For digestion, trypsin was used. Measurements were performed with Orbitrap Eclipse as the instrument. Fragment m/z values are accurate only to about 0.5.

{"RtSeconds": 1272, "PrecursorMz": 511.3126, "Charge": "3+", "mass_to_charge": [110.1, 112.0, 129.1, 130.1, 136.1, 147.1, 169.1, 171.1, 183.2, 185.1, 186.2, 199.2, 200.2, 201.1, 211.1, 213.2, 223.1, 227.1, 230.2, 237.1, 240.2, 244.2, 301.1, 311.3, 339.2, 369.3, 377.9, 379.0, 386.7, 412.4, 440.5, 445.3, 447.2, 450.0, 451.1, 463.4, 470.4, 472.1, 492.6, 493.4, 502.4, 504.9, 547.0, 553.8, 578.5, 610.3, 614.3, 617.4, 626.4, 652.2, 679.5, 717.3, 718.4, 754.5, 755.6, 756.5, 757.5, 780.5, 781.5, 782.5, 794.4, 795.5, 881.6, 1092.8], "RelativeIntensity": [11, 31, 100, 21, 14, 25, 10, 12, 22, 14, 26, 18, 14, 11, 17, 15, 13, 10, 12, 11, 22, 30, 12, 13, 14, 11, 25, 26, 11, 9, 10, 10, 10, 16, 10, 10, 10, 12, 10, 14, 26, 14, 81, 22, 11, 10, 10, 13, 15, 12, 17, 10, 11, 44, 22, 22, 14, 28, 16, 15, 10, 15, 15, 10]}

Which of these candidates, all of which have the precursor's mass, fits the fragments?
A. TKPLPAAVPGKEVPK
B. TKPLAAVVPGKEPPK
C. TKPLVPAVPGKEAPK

Candidate A.

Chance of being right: 99%
Explained peaks:
y(1) 147.1
y(2) 244.2
y(7) 754.5
y(7)^2 377.9
y(11) 1092.8
y(11)^2 547.0
y(13)^2 652.2
b(2) 230.2
b(4) 440.5
b(7) 679.5
y(1)-H2O 129.1
b(2)-NH3 213.2
y(7) isotope 755.6